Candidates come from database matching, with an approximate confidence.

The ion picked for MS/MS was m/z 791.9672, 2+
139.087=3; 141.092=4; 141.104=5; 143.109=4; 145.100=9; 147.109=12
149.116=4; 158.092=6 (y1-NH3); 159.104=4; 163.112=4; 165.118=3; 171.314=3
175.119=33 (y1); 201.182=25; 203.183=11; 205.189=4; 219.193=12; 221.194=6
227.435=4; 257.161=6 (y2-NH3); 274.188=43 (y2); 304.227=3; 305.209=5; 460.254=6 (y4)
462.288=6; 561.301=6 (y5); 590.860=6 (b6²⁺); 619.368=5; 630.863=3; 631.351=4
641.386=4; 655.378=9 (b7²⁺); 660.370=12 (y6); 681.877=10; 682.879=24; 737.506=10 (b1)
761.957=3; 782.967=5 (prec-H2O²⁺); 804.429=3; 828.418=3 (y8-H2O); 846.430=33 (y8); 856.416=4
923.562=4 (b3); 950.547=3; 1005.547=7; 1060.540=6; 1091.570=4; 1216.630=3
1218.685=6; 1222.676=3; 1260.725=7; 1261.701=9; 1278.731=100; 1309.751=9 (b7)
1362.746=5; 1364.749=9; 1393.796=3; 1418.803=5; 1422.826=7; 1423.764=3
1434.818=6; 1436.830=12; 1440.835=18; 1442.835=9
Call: [+304.2054]-K[+304.2054]GEVTGEVR (99%)
Calculated monoisotopic mass: 1581.9300 Da | Bond coverage: 7 of 8 | Order not shown by the fragments: G2-E3

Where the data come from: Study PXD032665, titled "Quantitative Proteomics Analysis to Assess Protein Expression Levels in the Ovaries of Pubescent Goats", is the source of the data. In terms of species, the sample is from Capra hircus. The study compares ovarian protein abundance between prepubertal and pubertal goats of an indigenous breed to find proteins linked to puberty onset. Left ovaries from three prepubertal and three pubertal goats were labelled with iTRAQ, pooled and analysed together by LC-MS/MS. Sample details: strain: Anhui white goat; material: ovary; itraq mix: prepubertal and pubertal ovaries. Cleavage enzyme: trypsin. Analysis was carried out on Q Exactive HF.